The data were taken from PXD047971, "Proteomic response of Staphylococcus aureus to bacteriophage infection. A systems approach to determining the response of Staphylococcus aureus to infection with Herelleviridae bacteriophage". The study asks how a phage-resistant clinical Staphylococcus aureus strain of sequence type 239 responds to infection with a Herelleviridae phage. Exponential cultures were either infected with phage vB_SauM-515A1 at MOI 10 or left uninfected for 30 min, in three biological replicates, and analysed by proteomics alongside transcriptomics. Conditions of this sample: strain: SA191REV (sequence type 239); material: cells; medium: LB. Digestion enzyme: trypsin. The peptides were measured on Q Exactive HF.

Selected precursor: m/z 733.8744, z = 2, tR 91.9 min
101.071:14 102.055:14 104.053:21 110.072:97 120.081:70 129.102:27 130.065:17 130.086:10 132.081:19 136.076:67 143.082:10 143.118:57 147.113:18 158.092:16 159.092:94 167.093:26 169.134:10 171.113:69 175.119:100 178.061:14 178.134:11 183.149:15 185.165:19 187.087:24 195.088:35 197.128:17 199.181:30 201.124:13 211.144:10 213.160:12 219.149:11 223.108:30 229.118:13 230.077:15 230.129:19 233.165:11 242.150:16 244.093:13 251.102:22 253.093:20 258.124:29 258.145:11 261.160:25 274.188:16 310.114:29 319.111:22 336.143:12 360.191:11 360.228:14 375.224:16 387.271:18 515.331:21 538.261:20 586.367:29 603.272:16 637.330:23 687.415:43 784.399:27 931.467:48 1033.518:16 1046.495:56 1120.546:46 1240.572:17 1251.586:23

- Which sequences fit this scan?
  LLGHDFFVFTDR
Match confidence: firm

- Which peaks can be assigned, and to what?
  175.119 y1
538.261 y4
637.330 y5
784.399 y6
931.467 y7
1046.495 y8
1240.572 y10
158.092 y1-NH3
199.181 a2
310.114 internal-GHD
110.072 imm. H
120.081 imm. F

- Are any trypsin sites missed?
  Count: 0.

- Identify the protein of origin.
  Ribosome hibernation promotion factor (hpf, Q99VM3), residues 155 to 166.

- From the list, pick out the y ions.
  y1, y4, y5, y6, y7, y8 and y10.